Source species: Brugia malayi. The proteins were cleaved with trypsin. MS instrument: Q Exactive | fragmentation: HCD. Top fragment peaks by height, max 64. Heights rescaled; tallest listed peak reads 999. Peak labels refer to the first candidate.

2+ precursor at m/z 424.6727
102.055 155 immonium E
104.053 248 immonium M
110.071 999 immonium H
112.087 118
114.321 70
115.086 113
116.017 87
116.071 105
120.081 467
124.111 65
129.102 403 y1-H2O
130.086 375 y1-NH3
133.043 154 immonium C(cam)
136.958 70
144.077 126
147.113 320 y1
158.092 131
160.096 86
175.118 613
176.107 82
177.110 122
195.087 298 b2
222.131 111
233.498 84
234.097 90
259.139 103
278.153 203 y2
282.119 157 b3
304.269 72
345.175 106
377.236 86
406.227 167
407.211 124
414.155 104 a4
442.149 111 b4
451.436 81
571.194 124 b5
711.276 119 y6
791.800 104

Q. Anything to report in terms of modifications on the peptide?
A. Yes, the peptide carries carbamidomethylation on C4.

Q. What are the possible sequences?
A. HGSC[Carbamidomethyl]EMK, secure

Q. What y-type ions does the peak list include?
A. y1, y2 and y6.